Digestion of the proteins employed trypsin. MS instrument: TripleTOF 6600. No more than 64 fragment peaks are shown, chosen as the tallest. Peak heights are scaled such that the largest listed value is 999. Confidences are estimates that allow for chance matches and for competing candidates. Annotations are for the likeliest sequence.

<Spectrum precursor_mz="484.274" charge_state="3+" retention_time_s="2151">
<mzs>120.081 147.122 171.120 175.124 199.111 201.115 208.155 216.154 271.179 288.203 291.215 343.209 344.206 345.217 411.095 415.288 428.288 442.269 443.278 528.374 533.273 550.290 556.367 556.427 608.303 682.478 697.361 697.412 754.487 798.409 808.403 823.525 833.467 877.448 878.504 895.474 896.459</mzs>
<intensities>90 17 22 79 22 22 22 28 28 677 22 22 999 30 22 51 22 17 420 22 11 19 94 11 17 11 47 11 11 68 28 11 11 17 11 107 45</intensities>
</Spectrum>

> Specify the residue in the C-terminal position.
Arginine, written R.

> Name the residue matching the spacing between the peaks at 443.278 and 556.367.
For a gap of 113.089, the match is leucine or isoleucine (L/I), with residue mass 113.084.

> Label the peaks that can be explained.
344.206: b2, 288.203: y2, 443.278: b3, 895.474: y7, 556.367: b4, 120.081: imm. F, 175.124: y1, 798.409: y6, 415.288: a3, 697.361: y5, 216.154: b1, 271.179: y2-NH3, 199.111: internal PT, 528.374: a4, 550.290: y4, 877.448: y7-H2O, 533.273: y4-NH3, 754.487: b6

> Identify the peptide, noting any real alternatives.
[iTRAQ4plex]-AQVLPTFFDIR, 0.99

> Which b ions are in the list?
b1, b2, b3, b4 and b6.

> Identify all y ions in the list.
y1, y2, y4, y5, y6 and y7.

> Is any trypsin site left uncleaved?
No.